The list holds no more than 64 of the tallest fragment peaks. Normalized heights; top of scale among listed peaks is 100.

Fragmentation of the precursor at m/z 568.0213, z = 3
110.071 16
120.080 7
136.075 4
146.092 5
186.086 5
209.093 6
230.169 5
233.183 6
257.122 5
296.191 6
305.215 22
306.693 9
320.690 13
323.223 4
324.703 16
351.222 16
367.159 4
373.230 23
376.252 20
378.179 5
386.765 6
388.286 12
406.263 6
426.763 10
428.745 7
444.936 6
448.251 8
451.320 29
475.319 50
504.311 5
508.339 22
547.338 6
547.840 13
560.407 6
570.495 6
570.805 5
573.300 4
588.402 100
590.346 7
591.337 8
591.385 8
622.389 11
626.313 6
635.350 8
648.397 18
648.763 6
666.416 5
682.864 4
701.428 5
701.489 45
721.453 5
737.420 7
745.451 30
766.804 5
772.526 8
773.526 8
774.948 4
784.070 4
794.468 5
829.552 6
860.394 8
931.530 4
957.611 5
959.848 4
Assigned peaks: 588.402: b3, 475.319: b2, 701.489: b4, 745.451: y5, 451.320: y1, 373.230: y5^2+, 305.215: intact tag, 508.339: y2, 376.252: b1, 648.397: y4, 324.703: y4^2+, 591.385: y3, 772.526: b5, 428.745: y6-17^2+, 296.191: y3^2+, 829.552: b6, 560.407: a3, 186.086: internal GQ, 957.611: b7
Assignment: [TMTpro]-AVLIAGQPGT[Dehydrated]GK[TMTpro]
Estimated confidence: strong
PTMs: a TMTpro tag on the N-terminus, dehydration on T10 and a TMTpro tag on K12
Molecular formula: C65[13C]14H134N16[15N]4O20
Explained intensity: 58%
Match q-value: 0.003
Source protein: RuvB-like 2 (RUVBL2, Q9Y230)
Location: 72-83
Protein's organism: Homo sapiens
Neutral mass: 1701.042 Da

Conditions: The sample was sourced from Homo sapiens. Conditions of this sample: run type: fraction series; material: spinal cord tissue; extract: high-pH reversed-phase peptide fraction; fraction: 24. The proteins underwent trypsin digestion. Acquisition details: instrument Orbitrap Astral, fragmentation HCD.